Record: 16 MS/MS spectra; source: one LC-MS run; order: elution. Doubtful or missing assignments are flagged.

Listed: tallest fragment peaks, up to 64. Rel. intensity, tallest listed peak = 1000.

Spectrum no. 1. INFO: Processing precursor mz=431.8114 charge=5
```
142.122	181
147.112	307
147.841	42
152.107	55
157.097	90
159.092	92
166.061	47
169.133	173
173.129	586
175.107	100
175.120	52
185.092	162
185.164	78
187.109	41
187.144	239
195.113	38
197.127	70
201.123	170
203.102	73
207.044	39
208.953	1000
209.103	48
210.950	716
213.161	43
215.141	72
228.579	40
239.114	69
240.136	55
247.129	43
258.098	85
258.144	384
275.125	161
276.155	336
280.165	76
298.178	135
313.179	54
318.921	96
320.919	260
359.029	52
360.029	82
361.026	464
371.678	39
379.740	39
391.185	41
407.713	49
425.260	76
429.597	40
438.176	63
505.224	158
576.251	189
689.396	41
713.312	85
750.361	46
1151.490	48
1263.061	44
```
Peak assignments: 147.11: y1 | 276.16: y2 | 391.19: y3 | 505.22: y5 | 713.31: y7 | 1151.49: y10 | 576.25: y10^2 | 215.14: b2 | 258.14: y2-H2O | 197.13: b2-H2O | 298.18: b3-H2O | 187.14: a2 | 159.09: W immonium
Putative peptide: LTTVLTTHHHWDHAGGN(deam)EK (confidence 90%)

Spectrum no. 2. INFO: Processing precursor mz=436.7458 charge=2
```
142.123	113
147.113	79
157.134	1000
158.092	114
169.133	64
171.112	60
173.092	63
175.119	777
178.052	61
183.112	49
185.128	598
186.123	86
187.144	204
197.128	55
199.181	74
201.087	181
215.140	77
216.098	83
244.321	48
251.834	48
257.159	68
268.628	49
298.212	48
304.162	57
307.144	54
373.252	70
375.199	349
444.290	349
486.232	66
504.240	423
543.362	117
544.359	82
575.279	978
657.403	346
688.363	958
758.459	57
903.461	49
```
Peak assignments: 175.12: y1 | 304.16: y2 | 375.20: y3 | 504.24: y4 | 575.28: y5 | 688.36: y6 | 185.13: b2 | 298.21: b3 | 158.09: y1-NH3 | 486.23: y4-H2O | 157.13: a2 | 173.09: AE-CO internal | 201.09: AE internal
Putative peptide: ALLAEAER (confidence 99%)

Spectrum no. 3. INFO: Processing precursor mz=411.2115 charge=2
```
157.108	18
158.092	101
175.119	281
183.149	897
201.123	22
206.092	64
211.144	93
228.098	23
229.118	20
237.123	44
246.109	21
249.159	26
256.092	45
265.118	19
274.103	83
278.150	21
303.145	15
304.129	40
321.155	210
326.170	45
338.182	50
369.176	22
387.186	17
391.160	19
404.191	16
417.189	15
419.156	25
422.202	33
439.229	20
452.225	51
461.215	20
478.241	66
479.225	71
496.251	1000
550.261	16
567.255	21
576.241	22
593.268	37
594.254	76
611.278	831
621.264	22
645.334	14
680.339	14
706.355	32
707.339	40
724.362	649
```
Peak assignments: 175.12: y1 | 338.18: y2 | 439.23: y3 | 496.25: y4 | 611.28: y5 | 724.36: y6 | 211.14: b2 | 326.17: b3 | 157.11: y1-H2O | 158.09: y1-NH3 | 321.16: y2-NH3 | 422.20: y3-NH3 | 478.24: y4-H2O | 479.23: y4-NH3 | 593.27: y5-H2O | 594.25: y5-NH3 | 706.36: y6-H2O | 707.34: y6-NH3 | 183.15: a2 | 201.12: LD-CO internal | 229.12: LD internal | 237.12: TY-CO internal | 256.09: DGT-H2O internal | 265.12: TY internal | 274.10: DGT internal | 387.19: LDGT internal
Putative peptide: PLDGTYR (confidence 99%)

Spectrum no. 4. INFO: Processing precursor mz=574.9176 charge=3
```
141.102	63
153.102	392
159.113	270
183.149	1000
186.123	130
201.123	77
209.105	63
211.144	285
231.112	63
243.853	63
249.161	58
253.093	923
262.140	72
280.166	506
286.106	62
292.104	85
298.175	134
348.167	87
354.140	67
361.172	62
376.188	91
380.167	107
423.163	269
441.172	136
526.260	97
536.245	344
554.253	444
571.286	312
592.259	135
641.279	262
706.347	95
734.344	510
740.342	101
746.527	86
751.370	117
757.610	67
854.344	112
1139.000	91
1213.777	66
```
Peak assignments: 262.14: y2 | 592.26: y5 | 354.14: y6^2 | 854.34: y7 | 380.17: b4 | 641.28: b6 | 740.34: b7 | 292.10: b3-NH3
Putative peptide: NGHAFNVEFDDSQDK (confidence 90%)

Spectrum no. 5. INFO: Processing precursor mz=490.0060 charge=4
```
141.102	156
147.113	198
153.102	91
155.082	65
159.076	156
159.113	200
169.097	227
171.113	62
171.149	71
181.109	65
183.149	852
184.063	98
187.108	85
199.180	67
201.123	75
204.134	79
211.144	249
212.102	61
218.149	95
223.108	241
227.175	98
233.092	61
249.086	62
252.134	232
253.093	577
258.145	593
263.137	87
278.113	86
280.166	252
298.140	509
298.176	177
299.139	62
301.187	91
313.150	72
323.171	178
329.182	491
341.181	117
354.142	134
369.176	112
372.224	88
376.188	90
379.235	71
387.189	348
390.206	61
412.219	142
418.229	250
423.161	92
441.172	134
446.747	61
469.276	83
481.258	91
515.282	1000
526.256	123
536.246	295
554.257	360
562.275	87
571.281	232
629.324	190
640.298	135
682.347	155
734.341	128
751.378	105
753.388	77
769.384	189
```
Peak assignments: 147.11: y1 | 218.15: y2 | 418.23: y4 | 515.28: y5 | 258.15: y5^2 | 629.32: y6 | 253.09: b2 | 354.14: b3 | 441.17: b4 | 554.26: b5 | 682.35: b6 | 390.21: b7^2 | 446.75: b8^2 | 201.12: y2-NH3 | 329.18: y3-H2O | 423.16: b4-H2O | 536.25: b5-H2O | 481.26: b9-H2O^2 | 141.10: PA-CO internal | 159.11: SV-CO internal | 169.10: PA internal | 183.15: PI-CO internal | 187.11: SV internal | 211.14: PI internal | 212.10: NP internal | 278.11: YN internal | 280.17: PIS-H2O internal | 298.14: PAT(fo) internal | 298.18: PIS internal | 369.18: PAT(fo)A internal
Putative peptide: HDTSLKPISVSYNPAT(fo)AK (confidence 85%); else none of these (confidence 15%)

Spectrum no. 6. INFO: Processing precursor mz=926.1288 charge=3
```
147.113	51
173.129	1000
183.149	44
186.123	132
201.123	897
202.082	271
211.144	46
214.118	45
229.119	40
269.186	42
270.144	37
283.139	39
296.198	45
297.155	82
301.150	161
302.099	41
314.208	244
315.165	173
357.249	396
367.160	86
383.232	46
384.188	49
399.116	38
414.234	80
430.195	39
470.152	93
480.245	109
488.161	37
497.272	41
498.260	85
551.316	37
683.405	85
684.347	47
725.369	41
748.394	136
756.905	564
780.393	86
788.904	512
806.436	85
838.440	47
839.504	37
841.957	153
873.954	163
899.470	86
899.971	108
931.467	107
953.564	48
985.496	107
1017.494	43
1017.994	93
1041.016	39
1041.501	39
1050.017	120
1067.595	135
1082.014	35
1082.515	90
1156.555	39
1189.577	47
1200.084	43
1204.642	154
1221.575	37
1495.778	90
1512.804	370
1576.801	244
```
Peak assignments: 147.11: y1 | 357.25: y3 | 683.41: y6 | 839.50: y7 | 953.56: y8 | 1067.60: y9 | 1204.64: y10 | 1576.80: y13 | 788.90: y13^2 | 838.44: y14^2 | 873.95: y15^2 | 931.47: y16^2 | 1017.49: y18^2 | 1082.01: y19^2 | 201.12: b2 | 314.21: b3 | 1512.80: y13-CH4SO | 756.91: y13-CH4SO^2 | 780.39: y13-NH3^2 | 806.44: y14-CH4SO^2 | 841.96: y15-CH4SO^2 | 899.47: y16-CH4SO^2 | 985.50: y18-CH4SO^2 | 1050.02: y19-CH4SO^2 | 296.20: b3-H2O | 383.23: b4-H2O | 497.27: b5-H2O | 498.26: b5-NH3 | 173.13: a2 | 183.15: PL-CO internal | 186.12: NV-CO internal | 202.08: SN internal | 211.14: PL internal | 214.12: NV internal | 229.12: VE internal | 283.14: SNV-H2O internal | 297.16: LSN-H2O internal | 301.15: SNV internal | 302.10: EGD internal | 315.17: LSN internal | 414.23: LSNV internal | 430.20: SNVE internal | 899.97: y16-CH4SO^2 M+1 | 1017.99: y18^2 M+1 | 1082.52: y19^2 M+1
Putative peptide: SLLSNVEGDN(deam)AVPM(ox)QHNNRPTQPLK (confidence 99%)

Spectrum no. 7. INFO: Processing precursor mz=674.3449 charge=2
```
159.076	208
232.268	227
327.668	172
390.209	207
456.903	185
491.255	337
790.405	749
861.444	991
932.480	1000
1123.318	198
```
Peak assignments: 390.21: y4 | 491.26: y5 | 790.41: y8 | 861.44: y9 | 932.48: y10 | 159.08: b2
Putative peptide: GTGSLAAAVETASGR (confidence 90%)

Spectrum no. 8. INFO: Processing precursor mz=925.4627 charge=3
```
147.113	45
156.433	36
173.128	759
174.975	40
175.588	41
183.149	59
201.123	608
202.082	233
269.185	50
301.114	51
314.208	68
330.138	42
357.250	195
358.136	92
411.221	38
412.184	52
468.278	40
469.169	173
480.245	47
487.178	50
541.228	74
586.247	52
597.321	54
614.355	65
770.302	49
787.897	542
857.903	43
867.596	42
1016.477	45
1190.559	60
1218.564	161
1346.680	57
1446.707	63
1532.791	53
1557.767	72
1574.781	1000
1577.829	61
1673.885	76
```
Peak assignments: nothing assigned
Putative peptide: no reliable match

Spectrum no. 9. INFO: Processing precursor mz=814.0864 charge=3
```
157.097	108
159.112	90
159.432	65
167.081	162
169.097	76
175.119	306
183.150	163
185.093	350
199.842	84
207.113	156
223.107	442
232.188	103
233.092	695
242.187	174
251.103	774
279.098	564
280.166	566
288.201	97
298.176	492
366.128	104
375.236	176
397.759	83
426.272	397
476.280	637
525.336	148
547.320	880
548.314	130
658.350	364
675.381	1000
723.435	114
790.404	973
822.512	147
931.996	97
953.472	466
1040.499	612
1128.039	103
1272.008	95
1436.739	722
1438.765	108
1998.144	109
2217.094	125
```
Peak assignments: 175.12: y1 | 288.20: y2 | 375.24: y3 | 476.28: y4 | 547.32: y5 | 675.38: y6 | 790.40: y7 | 953.47: y8 | 1040.50: y9 | 1436.74: y13 | 658.35: y6-NH3 | 157.10: PS-CO internal | 167.08: PS-H2O internal | 185.09: PS internal | 223.11: SY-CO internal | 233.09: SY-H2O internal | 242.19: LK internal | 251.10: SY internal | 279.10: YD internal | 280.17: PSL-H2O internal | 298.18: PSL internal | 366.13: SYD internal | 426.27: PSLK internal
Putative peptide: TAKYDPSLKPLSVSYDQATSLR (confidence 90%)

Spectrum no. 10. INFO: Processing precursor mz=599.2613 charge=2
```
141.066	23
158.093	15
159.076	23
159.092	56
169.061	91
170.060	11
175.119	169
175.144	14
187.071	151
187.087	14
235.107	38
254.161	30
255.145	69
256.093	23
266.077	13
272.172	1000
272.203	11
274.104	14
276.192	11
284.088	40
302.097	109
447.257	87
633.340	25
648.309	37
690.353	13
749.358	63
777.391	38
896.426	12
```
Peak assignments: 175.12: y1 | 272.17: y2 | 648.31: y5 | 749.36: y6 | 896.43: y7 | 187.07: b2 | 302.10: b3 | 158.09: y1-NH3 | 254.16: y2-H2O | 255.15: y2-NH3 | 169.06: b2-H2O | 284.09: b3-H2O | 159.08: a2 | 274.10: a3
Putative peptide: (fo)-SADFTNFDPR (confidence 75%); else S(fo)ADFTNFDPR (confidence 15%); else none of these (confidence 10%)
The peaks do not settle the modification site.

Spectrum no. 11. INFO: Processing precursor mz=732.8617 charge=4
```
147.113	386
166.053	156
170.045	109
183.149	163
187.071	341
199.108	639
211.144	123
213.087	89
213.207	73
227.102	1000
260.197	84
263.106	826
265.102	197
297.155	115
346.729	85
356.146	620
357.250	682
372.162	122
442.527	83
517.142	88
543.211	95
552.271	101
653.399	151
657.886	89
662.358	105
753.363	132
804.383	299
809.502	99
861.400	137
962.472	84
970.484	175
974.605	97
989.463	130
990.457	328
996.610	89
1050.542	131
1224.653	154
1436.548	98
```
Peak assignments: 147.11: y1 | 260.20: y2 | 357.25: y3 | 653.40: y6 | 809.50: y7 | 1224.65: y10 | 662.36: y11^2 | 804.38: b7 | 861.40: b8 | 990.46: b9 | 297.16: PAQ internal | 356.15: EPE internal
Putative peptide: KLNFN(deam)GEGEPEELM(ox)VDNWRPAQPLK (confidence 70%); else KLN(deam)FNGEGEPEELM(ox)VDNWRPAQPLK (confidence 15%); else none of these (confidence 15%)
The peaks do not settle the modification site.

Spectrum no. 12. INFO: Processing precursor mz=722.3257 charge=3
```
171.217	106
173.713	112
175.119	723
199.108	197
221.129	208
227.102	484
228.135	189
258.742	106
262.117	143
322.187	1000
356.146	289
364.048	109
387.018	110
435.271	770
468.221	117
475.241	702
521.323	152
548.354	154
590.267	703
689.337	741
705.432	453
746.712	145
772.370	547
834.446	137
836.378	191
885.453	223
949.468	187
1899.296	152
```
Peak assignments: 175.12: y1 | 475.24: y3 | 590.27: y4 | 689.34: y5 | 836.38: y6 | 949.47: y7 | 228.14: b2 | 772.37: y6-CH4SO | 885.45: y7-CH4SO | 356.15: EPE internal
Putative peptide: LNFNGEGEPEELM(ox)VDNWR (confidence 90%)

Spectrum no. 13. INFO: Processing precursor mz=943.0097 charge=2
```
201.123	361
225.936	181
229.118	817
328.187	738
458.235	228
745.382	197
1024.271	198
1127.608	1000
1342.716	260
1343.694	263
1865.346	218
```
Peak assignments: 229.12: b2 | 328.19: b3 | 201.12: a2
Putative peptide: IDVPFKGRPQ(deam)ATVNWR (confidence 25%); else IDVPFKGRPQATVN(deam)WR (confidence 5%); else IDVPFKGRPQATVNWR isolated at M+1 (confidence 5%); else none of these (confidence 65%)
Either deamidation, or the instrument picked a heavier isotope.

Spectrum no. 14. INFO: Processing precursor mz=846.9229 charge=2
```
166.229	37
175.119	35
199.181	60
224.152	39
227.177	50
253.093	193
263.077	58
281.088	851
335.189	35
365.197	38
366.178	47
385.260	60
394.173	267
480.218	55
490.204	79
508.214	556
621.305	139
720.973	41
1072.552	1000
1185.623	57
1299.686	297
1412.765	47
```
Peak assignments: 175.12: y1 | 385.26: y3 | 1072.55: y10 | 1185.62: y11 | 1299.69: y12 | 1412.77: y13 | 281.09: b2 | 394.17: b3 | 508.21: b4 | 621.31: b5 | 263.08: b2-H2O | 490.20: b4-H2O | 253.09: a2 | 366.18: a3 | 480.22: a4
Putative peptide: (fo)-DHINLPGFSGQNPLR (confidence 35%); else none of these (confidence 65%)

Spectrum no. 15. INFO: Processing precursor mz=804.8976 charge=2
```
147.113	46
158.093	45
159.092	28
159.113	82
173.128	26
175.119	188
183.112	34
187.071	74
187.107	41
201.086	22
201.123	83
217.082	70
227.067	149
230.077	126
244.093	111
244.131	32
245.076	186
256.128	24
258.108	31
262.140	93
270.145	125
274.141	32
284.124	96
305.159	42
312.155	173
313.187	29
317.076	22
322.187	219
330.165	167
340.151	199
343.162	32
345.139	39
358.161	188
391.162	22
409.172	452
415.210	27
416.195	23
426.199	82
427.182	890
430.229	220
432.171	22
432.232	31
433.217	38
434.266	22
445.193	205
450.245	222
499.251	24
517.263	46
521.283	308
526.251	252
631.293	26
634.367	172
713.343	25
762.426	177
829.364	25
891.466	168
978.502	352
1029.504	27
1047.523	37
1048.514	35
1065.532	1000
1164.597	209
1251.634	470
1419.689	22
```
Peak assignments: 175.12: y1 | 322.19: y2 | 450.25: y3 | 521.28: y4 | 634.37: y5 | 762.43: y6 | 891.47: y7 | 978.50: y8 | 1065.53: y9 | 1164.60: y10 | 1251.63: y11 | 245.08: b2 | 358.16: b3 | 445.19: b4 | 631.29: b6 | 158.09: y1-NH3 | 305.16: y2-NH3 | 433.22: y3-NH3 | 1047.52: y9-H2O | 1048.51: y9-NH3 | 227.07: b2-H2O | 340.15: b3-H2O | 427.18: b4-H2O | 526.25: b5-H2O | 829.36: b8-H2O | 217.08: a2 | 330.17: a3 | 159.11: SV-CO internal | 173.13: SI-CO internal | 183.11: SI-H2O internal | 187.11: SV internal | 201.12: SI internal | 256.13: SVS-H2O internal | 258.11: EQ internal | 274.14: SVS internal | 313.19: QLA internal | 345.14: SEQ internal | 432.17: SSEQ internal
Putative peptide: (fo)-ESISVSSEQLAQFR (confidence 70%); else ES(fo)ISVSSEQLAQFR (confidence 15%)
The peaks do not settle the modification site.

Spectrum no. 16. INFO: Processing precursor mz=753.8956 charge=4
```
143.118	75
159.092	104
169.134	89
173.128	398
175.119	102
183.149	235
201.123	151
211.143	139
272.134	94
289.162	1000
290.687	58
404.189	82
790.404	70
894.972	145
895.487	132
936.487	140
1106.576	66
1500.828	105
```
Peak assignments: 175.12: y1 | 289.16: y2 | 404.19: y3 | 936.49: y8 | 894.97: y15^2 | 201.12: b2 | 272.13: y2-NH3 | 173.13: a2 | 183.15: PL-CO internal | 211.14: PL internal | 159.09: W immonium
Putative peptide: SLLSSAENEPPVPLVSNWRPPQPIN(deam)NR (confidence 60%); else none of these (confidence 40%)

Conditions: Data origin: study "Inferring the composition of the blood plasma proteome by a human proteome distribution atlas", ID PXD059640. The sample analysed here came from Homo sapiens. The proteins underwent trypsin digestion. Instrument and fragmentation method: Q Exactive, HCD.